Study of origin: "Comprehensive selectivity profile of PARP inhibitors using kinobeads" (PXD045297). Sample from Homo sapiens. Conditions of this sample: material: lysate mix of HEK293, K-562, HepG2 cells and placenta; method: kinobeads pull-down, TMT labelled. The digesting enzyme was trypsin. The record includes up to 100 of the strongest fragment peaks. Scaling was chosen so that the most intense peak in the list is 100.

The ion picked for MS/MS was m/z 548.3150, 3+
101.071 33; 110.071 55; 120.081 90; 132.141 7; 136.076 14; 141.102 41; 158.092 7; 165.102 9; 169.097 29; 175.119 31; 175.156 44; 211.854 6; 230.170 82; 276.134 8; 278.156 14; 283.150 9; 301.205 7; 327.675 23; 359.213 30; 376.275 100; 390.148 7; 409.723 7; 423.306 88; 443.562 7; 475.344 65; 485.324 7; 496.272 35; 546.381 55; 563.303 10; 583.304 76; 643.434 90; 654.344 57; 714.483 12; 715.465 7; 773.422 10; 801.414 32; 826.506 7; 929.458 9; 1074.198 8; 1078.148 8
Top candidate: (+229.16)-EHSAFQAPAVK(+229.16)
Match probability: 0.99
Mods: a TMT 6/10/11-plex tag on the N-terminus and a TMT 6/10/11-plex tag on K11 | Molecular formula: C69[13C]8H121N17[15N]2O20 | Theoretical neutral mass: 1641.9244 Da | Bond coverage: 9 of 10 | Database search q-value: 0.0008 | Neutral mass: 1641.923 Da | Order not fixed by the main ion series: Q6-A7
Labelled peaks:
101.071 imm Q
110.071 imm H
120.081 imm F
141.102 int AP-CO
169.097 int AP
230.170 tag ion
276.134 int FQ
283.150 b3-H2O^2
327.675 b4^2
359.213 b1
376.275 y1
475.344 y2
496.272 b2
546.381 y3
583.304 b3
643.434 y4
654.344 b4
801.414 b5